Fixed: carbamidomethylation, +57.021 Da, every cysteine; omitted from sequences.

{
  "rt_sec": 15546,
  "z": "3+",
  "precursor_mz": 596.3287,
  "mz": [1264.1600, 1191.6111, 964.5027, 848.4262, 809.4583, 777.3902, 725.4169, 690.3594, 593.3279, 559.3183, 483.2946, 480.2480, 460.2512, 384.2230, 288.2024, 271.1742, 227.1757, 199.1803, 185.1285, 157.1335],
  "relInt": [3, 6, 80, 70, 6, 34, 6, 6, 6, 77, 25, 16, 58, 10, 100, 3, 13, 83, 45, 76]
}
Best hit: ALAGAVLETLASMVGDLR 99%
PTMs: none
Formula: C77H135N21O25S
Theoretical neutral mass: 1785.9659 Da
Precursor mass error: -0.9 ppm
Backbone bonds with an ion: 11 of 17
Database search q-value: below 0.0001
Source protein: Peptidase M14 domain-containing protein (PP_2364, Q88KC6)
Protein positions: 365-382
Measured neutral mass: 1785.964 Da
Order taken from the database: A1-L2, A3-A5, T9-L10, G15-D16, L17-R18
Annotation: y2 288.2024 | y4 460.2512 | y5 559.3183 | y6 690.3594 | y7 777.3902 | y8 848.4262 | y11 1191.6111 | b2 185.1285 | b5 384.2230 | b6 483.2946 | b8 725.4169 | y2-NH3 271.1742 | a2 157.1335

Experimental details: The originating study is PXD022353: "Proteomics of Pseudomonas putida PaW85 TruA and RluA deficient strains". The sample originates from Pseudomonas putida KT2440. Experimental condition: strain: PaW85 (KT2440 isogenic); material: whole cells; genotype: truA deletion; medium: M9 glucose + casamino acids; time: mid-log phase. Digested with trypsin. Instrument for these spectra: LTQ Orbitrap XL.